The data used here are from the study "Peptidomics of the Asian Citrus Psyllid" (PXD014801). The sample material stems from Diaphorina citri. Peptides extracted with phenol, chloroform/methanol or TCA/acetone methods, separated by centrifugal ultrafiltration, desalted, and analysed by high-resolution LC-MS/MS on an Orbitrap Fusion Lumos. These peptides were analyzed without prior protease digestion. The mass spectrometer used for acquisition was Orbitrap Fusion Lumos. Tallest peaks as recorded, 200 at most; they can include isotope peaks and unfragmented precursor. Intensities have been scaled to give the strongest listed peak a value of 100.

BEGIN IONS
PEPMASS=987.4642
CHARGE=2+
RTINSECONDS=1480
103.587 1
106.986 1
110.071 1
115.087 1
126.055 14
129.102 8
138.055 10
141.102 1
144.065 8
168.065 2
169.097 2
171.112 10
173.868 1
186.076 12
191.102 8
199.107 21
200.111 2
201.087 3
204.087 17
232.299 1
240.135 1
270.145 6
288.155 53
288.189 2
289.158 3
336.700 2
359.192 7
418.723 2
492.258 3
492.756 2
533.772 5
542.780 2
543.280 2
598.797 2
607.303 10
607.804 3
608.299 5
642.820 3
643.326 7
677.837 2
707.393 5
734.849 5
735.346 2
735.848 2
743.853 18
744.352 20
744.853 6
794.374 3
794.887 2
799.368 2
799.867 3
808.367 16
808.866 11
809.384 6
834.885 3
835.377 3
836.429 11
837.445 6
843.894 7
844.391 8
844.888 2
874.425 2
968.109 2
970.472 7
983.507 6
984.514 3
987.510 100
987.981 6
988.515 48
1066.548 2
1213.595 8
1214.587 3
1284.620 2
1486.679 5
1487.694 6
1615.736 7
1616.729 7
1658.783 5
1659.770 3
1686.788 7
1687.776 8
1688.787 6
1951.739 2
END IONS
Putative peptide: IVRNSHEFTEASDEAPTA (firm, 99%)
Mods: none
Precursor mass error: +0.6 ppm
Explained intensity: 51%
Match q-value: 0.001
Source protein: Allergen Cr-PI (LOC103514781, A0A1S4EI64)
Taxon: Diaphorina citri
Measured neutral mass: 1972.914 Da
Order not fixed by the main ion series: I1-H6, S12-D13, T17-A18
Peak assignments: y(2) 191.102, y(3) 288.155, y(4) 359.192, b(6) 707.393, b(7) 836.429, b(8) 983.507, b(9)++ 542.780, b(10) 1213.595, b(10)++ 607.303, b(11) 1284.620, b(11)++ 642.820, b(13) 1486.679, b(13)++ 743.853, b(14) 1615.736, b(14)++ 808.367, b(15) 1686.788, b(15)++ 843.894, y(3)-H2O 270.145, b(9)-H2O 1066.548, b(9)-H2O++ 533.772, b(10)-NH3++ 598.797, b(13)-H2O++ 734.849, b(14)-H2O++ 799.368, b(14)-NH3++ 799.867, b(15)-H2O++ 834.885, a(15) 1658.783, AP-CO internal 141.102, AP internal 169.097, PT-CO internal 171.112, PT internal 199.107, EA internal 201.087, imm(H) 110.071, PT internal isotope 200.111, y(3) isotope 289.158, b(9)++ isotope 543.280, b(10)++ isotope 607.804, b(13)-H2O++ isotope 735.346, b(13)-H2O++ 2nd isotope 735.848, b(13)++ isotope 744.352, b(13)++ 2nd isotope 744.853, b(14)++ isotope 808.866, b(15)++ isotope 844.391, b(15)++ 2nd isotope 844.888, b(8) isotope 984.514, b(13) isotope 1487.694, b(14) isotope 1616.729